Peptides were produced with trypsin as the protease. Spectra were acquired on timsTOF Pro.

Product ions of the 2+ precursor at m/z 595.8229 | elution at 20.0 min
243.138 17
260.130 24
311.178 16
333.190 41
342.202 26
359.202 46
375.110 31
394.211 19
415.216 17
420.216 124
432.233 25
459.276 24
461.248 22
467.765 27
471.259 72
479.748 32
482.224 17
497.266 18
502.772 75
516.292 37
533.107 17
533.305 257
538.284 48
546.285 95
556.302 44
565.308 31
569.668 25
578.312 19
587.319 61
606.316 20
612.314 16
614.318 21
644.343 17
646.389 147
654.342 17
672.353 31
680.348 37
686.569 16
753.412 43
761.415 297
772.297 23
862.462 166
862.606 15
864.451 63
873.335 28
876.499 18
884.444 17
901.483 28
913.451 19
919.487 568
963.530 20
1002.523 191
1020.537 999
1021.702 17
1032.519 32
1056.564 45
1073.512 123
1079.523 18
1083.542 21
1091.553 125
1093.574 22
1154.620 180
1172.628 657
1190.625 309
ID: VATGTDLLSGTR
Certainty: near certain
Mods: none
Formula: C49H87N15O19
Monoisotopic mass: 1189.6303 Da
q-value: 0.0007
Neutral mass: 1189.631 Da
Stretches of unproven order: G10-R12
Assignments: y_3 = 333.190 | internal-DLL = 342.202 | y_4 = 420.216 | y_5 = 533.305 | y_11++ = 546.285 | prec-NH3++ = 587.319 | y_6 = 646.389 | b_8-H2O = 753.412 | y_7 = 761.415 | y_8 = 862.462 | y_9-H2O = 901.483 | y_9 = 919.487 | y_10-H2O = 1002.523 | y_10 = 1020.537 | y_11 = 1091.553